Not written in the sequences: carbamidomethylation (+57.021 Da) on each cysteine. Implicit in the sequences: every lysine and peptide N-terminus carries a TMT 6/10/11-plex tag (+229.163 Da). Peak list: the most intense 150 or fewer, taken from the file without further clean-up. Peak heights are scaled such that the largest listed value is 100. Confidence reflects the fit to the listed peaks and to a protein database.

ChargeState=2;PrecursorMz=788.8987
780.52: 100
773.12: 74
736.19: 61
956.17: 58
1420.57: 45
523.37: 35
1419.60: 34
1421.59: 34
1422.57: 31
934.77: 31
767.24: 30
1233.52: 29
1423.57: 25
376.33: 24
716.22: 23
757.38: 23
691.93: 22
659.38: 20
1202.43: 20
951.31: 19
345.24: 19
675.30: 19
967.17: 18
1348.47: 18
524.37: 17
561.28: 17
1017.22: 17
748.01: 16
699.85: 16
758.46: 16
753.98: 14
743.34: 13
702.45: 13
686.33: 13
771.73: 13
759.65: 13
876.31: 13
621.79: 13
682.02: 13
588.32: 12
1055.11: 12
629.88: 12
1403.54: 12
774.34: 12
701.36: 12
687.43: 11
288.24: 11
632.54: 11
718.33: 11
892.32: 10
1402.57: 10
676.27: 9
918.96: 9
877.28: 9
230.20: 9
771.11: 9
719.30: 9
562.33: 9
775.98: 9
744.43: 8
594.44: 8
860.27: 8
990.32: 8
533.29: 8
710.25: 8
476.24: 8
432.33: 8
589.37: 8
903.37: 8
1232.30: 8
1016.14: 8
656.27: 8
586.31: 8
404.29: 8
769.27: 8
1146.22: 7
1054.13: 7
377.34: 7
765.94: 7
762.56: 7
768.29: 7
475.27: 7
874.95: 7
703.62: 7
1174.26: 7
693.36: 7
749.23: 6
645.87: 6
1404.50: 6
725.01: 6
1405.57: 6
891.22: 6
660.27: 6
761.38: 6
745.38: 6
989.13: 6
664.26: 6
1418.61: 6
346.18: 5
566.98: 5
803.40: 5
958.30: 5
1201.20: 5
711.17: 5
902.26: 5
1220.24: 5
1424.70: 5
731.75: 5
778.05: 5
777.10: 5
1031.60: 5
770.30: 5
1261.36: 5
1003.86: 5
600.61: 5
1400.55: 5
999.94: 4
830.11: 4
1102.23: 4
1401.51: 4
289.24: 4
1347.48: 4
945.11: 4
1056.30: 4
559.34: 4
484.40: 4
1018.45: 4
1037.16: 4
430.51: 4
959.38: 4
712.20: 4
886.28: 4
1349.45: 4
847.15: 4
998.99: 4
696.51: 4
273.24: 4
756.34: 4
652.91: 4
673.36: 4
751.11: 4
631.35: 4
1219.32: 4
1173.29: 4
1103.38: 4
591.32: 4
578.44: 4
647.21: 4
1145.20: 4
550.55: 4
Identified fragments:
y1 376.33
y2 523.37
y3 686.33
b1 345.24
b2 432.33
b3 561.28
b4 675.30
a2 404.29
a3 533.29
y1+i 377.34
b4+i 676.27
Peptide candidates:
1) DSENDTYFK (0.99)
Calculated mass: 1575.7822 Da
Error: +0.4 ppm
Intensity explained: 10%
Bonds covered: 7 of 8
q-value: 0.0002
Protein match: Nesprin-2 (SYNE2, Q8WXH0)
Position in protein: 319-327
Protein's organism: Homo sapiens
Precursor neutral mass: 1575.783 Da
Residues whose order the peaks leave open: D5-T6

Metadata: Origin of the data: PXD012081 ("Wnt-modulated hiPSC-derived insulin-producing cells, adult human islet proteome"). The sample was sourced from Homo sapiens. Cleavage enzyme: trypsin. The fragmentation method was CID, and the measurements were made on Orbitrap Fusion. Fragment tolerance: 0.5 m/z.